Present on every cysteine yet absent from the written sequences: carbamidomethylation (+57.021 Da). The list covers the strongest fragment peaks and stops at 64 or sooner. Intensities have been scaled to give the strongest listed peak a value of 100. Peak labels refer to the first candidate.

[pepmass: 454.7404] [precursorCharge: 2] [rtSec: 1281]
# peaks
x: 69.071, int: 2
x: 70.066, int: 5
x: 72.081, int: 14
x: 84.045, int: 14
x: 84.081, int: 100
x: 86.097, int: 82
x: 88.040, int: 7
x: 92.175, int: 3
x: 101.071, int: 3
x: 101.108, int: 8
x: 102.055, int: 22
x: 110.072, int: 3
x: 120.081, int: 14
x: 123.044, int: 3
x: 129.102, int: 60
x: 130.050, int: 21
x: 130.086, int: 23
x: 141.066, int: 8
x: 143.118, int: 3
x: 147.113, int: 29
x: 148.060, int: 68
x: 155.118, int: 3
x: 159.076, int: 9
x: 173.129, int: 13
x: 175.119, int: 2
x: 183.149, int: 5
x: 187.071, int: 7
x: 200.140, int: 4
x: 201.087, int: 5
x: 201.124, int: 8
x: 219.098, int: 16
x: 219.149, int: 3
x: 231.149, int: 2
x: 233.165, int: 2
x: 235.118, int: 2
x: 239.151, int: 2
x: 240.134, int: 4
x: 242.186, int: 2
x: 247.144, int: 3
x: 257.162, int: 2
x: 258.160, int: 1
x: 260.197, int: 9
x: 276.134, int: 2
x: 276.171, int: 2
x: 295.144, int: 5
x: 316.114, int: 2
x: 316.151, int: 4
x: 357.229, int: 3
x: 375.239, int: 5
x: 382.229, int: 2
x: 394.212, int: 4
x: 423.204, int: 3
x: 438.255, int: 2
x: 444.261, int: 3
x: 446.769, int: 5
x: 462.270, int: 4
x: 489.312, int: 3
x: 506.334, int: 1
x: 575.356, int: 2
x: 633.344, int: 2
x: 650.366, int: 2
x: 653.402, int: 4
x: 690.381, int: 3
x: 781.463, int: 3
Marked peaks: K-NH3 immonium at 84.081, L/I immonium at 86.097, y1 at 148.060, E immonium at 102.055, y1-H2O at 130.050, y2 at 219.098, V immonium at 72.081, F immonium at 120.081, E-H2O immonium at 84.045, a1 at 101.108, D immonium at 88.040, b3 at 375.239, y2-H2O at 201.087, int. SID at 316.151, b4 at 462.270, b3-H2O at 357.229, b6 at 690.381, b4-H2O at 444.261, y3-H2O at 316.114, b2 at 276.171, b5 at 575.356, b2-H2O at 258.160
Interpretation: KFVSIDAE, probability 0.99
Molecular formula: C41H65N9O14
Bonds covered: 6 of 7
Source protein: Large ribosomal subunit protein bL27 (rpmA, B6EL42)
Residues: 78-85
Species: Aliivibrio salmonicida
Stretches of unproven order: K1-F2
Probably co-isolated: KQFFVLK (2+), giving y1 at 147.113, b2 at 257.162, y2 at 260.197, y4 at 506.334, b5 at 650.366, y5 at 653.402, y6 at 781.463

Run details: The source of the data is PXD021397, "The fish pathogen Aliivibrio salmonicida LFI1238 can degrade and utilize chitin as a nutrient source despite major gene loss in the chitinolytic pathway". The sample analysed here came from Aliivibrio salmonicida LFI1238. Experimental condition: strain: LFI1238; medium: minimal medium with 1% beta-chitin as sole carbon source; time: mid-exponential phase. Cleaved with trypsin. The mass spectrometer used was Q Exactive, with HCD as the fragmentation method.